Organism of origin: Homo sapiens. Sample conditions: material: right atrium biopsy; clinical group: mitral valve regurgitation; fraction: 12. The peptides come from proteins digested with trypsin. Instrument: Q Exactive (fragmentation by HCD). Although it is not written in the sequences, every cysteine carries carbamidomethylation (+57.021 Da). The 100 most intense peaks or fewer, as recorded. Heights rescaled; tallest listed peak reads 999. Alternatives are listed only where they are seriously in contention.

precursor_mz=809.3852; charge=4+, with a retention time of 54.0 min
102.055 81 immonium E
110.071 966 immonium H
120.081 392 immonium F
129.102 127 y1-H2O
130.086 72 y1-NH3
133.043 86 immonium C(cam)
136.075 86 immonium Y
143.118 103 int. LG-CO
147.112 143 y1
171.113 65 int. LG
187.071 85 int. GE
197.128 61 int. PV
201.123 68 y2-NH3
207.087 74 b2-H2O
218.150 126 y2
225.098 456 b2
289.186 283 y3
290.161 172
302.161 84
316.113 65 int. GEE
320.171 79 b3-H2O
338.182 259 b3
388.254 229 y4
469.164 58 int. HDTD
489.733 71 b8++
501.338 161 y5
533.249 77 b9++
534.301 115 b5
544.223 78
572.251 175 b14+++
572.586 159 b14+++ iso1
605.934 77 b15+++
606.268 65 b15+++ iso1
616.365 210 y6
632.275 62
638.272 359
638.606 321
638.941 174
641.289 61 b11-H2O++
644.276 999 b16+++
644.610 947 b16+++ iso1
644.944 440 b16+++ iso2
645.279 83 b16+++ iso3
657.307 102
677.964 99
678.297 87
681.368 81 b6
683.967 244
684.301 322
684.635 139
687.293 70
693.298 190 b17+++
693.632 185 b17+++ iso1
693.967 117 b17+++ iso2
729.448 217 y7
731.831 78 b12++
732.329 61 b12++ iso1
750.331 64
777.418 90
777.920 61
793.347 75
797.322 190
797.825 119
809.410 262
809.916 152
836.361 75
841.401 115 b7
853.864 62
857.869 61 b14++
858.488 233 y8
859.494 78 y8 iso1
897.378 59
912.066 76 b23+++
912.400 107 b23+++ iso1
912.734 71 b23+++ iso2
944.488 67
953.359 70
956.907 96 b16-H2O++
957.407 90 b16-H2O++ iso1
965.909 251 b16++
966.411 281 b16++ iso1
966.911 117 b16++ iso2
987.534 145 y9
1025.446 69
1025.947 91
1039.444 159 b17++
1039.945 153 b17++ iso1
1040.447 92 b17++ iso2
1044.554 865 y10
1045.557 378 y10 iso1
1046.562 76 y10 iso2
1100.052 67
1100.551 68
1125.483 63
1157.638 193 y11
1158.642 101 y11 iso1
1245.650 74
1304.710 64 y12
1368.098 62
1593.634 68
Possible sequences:
* HSIPVFCHSSFYHDTDFLGEELDIVAAK - 99%
PTMs: only the fixed ones
Precursor error: -0.3 ppm
Matched intensity: 75%
Backbone bonds with an ion: 22 of 27
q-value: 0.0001
Source protein: Coagulation factor XI (F11, P03951)